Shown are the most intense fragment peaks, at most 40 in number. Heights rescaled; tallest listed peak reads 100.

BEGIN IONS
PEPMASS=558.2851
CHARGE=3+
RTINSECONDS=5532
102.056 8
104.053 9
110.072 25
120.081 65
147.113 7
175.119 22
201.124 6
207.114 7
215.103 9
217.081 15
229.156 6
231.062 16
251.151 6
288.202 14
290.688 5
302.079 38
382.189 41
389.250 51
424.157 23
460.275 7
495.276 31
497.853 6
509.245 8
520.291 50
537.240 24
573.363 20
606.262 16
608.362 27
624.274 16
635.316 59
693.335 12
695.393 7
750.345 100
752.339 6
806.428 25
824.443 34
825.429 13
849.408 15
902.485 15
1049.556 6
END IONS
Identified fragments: 175.119 y(1), 288.202 y(2), 389.250 y(3), 520.291 y(4), 635.316 y(5), 750.345 y(6), 849.408 y(7), 382.189 b(3), 495.276 b(4), 608.362 b(5), 695.393 b(6), 824.443 b(7), 693.335 b(12)++, 806.428 b(7)-H2O, 201.124 LS internal, 215.103 VD internal, 217.081 SE internal, 231.062 DD internal, 251.151 HL internal, 102.056 E immonium, 104.053 M immonium, 110.072 H immonium
Proposed peptides: {"LMHLLSEVDDMTLR": 0.99}
Modifications: none | Formula: C71H121N19O23S2 | Calculated monoisotopic mass: 1671.8324 Da | Error: +0.6 ppm | Bonds covered: 11 of 13 | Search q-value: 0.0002 | Observed mass: 1671.833 Da

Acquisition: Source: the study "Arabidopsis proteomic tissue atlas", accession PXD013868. Taxonomy: Arabidopsis thaliana. Sample conditions: strain: Columbia-0; genotype: wild type. Digestion enzyme: trypsin. The instrument in this experiment was Q Exactive HF; ions were fragmented by HCD.